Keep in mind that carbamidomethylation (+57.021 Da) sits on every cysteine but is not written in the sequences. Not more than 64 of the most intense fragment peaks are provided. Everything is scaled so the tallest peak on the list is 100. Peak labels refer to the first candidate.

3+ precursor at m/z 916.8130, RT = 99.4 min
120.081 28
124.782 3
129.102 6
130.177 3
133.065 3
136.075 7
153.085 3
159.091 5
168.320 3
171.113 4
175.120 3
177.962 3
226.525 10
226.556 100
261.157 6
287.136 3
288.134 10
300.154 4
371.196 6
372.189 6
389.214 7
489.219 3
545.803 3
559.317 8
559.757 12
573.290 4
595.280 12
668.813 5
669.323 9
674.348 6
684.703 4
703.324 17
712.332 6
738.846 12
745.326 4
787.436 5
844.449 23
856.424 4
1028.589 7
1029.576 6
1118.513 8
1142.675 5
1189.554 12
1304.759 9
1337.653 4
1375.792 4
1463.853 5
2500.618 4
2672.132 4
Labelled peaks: 261.157: y2 +NK | 389.214: y3 +Q | 559.317: y5 +GI | 674.348: y6 +D | 787.436: y7 +I | 844.449: y8 +G | 1028.589: y10 +LA | 745.326: b7 | 1118.513: b10 +PYL | 1189.554: b11 +A | 129.102: y1-H2O | 372.189: y3-NH3 | 120.081: imm(F) | 136.075: imm(Y)
Proposed peptides:
1) FPDPSSNPYLAFSALLLAGIDGIQNK	90%
Molecular formula: C127H194N30O38
Theoretical neutral mass: 2747.4170 Da
Error: +0.1 ppm
Share of listed intensity explained: 31%
Bonds covered: 10 of 25
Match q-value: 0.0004
Neutral mass: 2747.417 Da
Residues the ladder does not order: F1-N7, P8-L10, F12-L16, L17-A18, G22-I23, N25-K26

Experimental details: Recorded for this sample: material: tomb wall material. Digestion protease: trypsin. The mass spectrometer used for acquisition was Orbitrap Exploris 480.